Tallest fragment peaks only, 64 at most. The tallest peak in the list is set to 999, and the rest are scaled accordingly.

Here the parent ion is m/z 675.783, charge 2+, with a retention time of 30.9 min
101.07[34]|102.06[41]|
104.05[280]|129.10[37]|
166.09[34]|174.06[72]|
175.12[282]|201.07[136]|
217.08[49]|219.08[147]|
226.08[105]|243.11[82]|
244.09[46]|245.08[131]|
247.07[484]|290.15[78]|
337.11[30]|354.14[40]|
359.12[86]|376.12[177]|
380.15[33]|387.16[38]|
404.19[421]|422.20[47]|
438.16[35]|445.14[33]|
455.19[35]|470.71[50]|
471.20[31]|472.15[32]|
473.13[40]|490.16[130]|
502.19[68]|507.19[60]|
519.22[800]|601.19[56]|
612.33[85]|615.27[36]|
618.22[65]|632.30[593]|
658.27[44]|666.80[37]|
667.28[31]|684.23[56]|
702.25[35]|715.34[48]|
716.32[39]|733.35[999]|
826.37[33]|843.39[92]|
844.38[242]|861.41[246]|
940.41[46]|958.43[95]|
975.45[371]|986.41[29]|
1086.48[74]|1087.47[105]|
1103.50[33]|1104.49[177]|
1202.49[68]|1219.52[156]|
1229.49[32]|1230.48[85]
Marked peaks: y1 +R 175.12; y2 +D 290.15; y3 +N 404.19; y4 +D 519.22; y5 +I 632.30; y6 +T 733.35; y7 +Q 861.41; y8 +N 975.45; y9 +E 1104.49; y10 +D 1219.52; b2 +MD 247.07; b3 +E 376.12; b4 +N 490.16; b5 +Q 618.22; y3-NH3 387.16; y4-NH3 502.19; y5-NH3 615.27; y6-H2O 715.34; y6-NH3 716.32; y7-H2O 843.39; y7-NH3 844.38; y7-H2O 2+ 422.20; y8-NH3 958.43; y9-H2O 1086.48; y9-NH3 1087.47; y10-NH3 1202.49; b4-H2O 472.15; b4-NH3 473.13; b6-NH3 702.25; a2 219.08; int DE-CO 217.08; int EN-H2O 226.08; int NQ 243.11; int EN 244.09; int DE 245.08; int DEN 359.12; imm Q 101.07; imm E 102.06; imm M 104.05
Sequence: MDENQTIDNDR - 0.99
Modifications: none | Chemical formula: C51H83N17O24S | Explained intensity: 86% | Bonds covered: 10 of 10 | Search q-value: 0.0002 | Taxon: Segatella baroniae | Stretches of unproven order: none

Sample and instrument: The sample under study is from Segatella baroniae B14. Conditions of this sample: strain: B14; material: cells; medium: M2-B. Proteolysis: trypsin. For these measurements the instrument was Q Exactive HF and fragmentation was done by HCD.